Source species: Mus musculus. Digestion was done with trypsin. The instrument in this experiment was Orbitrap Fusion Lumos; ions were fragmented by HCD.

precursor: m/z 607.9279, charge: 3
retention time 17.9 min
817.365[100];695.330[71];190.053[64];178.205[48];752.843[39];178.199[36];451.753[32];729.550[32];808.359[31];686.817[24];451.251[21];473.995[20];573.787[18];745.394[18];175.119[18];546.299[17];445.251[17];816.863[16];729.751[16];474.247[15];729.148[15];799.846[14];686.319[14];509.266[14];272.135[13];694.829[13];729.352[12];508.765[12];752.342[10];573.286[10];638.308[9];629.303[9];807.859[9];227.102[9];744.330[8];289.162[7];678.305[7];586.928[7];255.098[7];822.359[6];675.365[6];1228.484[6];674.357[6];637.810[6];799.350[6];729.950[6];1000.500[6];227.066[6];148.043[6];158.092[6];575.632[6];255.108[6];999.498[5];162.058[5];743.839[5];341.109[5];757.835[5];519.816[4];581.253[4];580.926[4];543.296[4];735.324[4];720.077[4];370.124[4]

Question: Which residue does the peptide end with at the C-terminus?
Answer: Arginine (R).

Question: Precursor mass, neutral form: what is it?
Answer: Computed: 1820.762 Da. Method: (m/z − 1.00728) × 3.

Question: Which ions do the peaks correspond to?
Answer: 175.119 [y(1)] | 289.162 [y(2)] | 445.251 [y(4)] | 546.299 [y(5)] | 674.357 [y(6)] | 745.394 [y(7)] | 451.251 [y(8)^2] | 508.765 [y(9)^2] | 573.286 [y(10)^2] | 637.810 [y(11)^2] | 694.829 [y(12)^2] | 752.342 [y(13)^2] | 816.863 [y(14)^2] | 190.053 [b(1)] | 158.092 [y(1)-NH3] | 272.135 [y(2)-NH3] | 999.498 [y(9)-NH3] | 686.319 [y(12)-NH3^2] | 807.859 [y(14)-H2O^2] | 255.098 [b(2)-CH4SO] | 370.124 [b(3)-CH4SO] | 162.058 [a(1)] | 509.266 [y(9)^2 M+1] | 638.308 [y(11)^2 M+1] | 1000.500 [y(9)-NH3 M+1]

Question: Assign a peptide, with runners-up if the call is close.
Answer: [Acetyl]-M[Oxidation]EDNEEDRAQTGVNR
Match confidence: 99%

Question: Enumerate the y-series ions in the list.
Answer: y1, y2, y4, y5, y6, y7, y8, y9, y10, y11, y12, y13 and y14.